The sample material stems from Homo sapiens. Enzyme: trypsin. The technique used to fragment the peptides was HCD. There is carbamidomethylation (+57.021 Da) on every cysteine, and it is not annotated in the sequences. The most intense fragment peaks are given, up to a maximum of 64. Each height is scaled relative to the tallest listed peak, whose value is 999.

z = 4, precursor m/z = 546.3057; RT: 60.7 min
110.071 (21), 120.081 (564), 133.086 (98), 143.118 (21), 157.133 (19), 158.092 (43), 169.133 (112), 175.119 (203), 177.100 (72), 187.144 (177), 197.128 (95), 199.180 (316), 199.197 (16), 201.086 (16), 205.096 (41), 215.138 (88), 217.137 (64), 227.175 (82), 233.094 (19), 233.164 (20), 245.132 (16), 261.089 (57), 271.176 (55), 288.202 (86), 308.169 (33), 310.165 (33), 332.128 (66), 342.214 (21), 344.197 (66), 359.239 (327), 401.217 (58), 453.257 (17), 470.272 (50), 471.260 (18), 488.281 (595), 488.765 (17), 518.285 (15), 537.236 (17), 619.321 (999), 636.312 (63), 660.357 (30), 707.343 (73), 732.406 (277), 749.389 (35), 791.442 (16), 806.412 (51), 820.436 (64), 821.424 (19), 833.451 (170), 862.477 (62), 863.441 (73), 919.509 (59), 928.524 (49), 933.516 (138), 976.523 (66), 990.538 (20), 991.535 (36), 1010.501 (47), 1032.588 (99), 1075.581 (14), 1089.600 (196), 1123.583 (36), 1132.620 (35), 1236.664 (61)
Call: LLGIHEQAAVGFLTLMEALR
Confidence in the match: 99%
Other possibilities: none close
Formula: C99H164N26O27S | Explained intensity: 81% | Protein: Ubiquitin carboxyl-terminal hydrolase MINDY-3 (MINDY3, Q9H8M7) | Taxon: Homo sapiens | Precursor neutral mass: 2181.194 Da | Order not fixed by the main ion series: G3-Q7
Assignments:
110.071 → imm(H)
120.081 → imm(F)
158.092 → y1-17
175.119 → y1
187.144 → LT-28 internal
197.128 → LT-18 internal
199.180 → a2
201.086 → EA internal
205.096 → GF internal
215.138 → LT internal
217.137 → LM-28 internal
227.175 → b2
233.094 → ME-28 internal
245.132 → LM internal
261.089 → ME internal
271.176 → y2-17
288.202 → y2
308.169 → GIH internal
310.165 → y5^2
332.128 → MEA internal
342.214 → y3-17
359.239 → y3
470.272 → y4-18
471.260 → y4-17
488.281 → y4
619.321 → y5
732.406 → y6
791.442 → b7
833.451 → y7
862.477 → b8
928.524 → y8-18
933.516 → b9
1032.588 → b10
1089.600 → b11
1132.620 → y10-18
1236.664 → b12